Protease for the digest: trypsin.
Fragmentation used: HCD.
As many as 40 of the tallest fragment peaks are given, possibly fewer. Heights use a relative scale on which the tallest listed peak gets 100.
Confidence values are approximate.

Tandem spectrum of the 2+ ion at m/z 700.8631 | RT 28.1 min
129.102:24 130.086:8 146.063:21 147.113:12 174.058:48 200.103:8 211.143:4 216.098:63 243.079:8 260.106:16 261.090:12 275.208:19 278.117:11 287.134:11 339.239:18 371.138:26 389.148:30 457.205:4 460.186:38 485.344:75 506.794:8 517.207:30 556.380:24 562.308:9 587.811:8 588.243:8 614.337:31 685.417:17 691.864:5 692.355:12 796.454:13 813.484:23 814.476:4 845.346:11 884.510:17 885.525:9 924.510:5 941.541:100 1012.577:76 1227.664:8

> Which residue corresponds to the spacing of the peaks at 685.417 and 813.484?
Spacing 128.067 -> glutamine (Q), residue mass 128.059.

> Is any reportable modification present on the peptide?
Yes. To be listed: acetylation on the N-terminus.

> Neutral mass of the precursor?
A neutral mass of 1399.712 Da follows from (m/z − 1.00728) × 2.

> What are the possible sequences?
* [Acetyl]-MSQAGAQEAPIKK - 99%

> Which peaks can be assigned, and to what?
129.102: y1-H2O | 130.086: y1-NH3 | 146.063: a1 | 147.113: y1 | 174.058: b1 | 200.103: int(QA) | 211.143: int(PI) | 216.098: int(SQ) | 243.079: b2-H2O | 261.090: b2 | 275.208: y2 | 287.134: int(SQA) | 339.239: int(PIK) | 371.138: b3-H2O | 389.148: b3 | 460.186: b4 | 485.344: y4 | 506.794: y10^2 | 517.207: b5 | 556.380: y5 | 562.308: y11-NH3^2 | 588.243: b6 | 614.337: y12^2 | 685.417: y6 | 691.864: precursor-H2O^2 | 692.355: precursor-NH3^2 | 796.454: y7-NH3 | 813.484: y7 | 845.346: b8 | 924.510: y9-NH3 | 941.541: y9 | 1012.577: y10 | 1227.664: y12

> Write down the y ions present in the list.
y1, y2, y4, y5, y6, y7, y9, y10 and y12.

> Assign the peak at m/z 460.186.
m/z 460.186, ion b4, the first 4 residues (MSQA), charge 1+.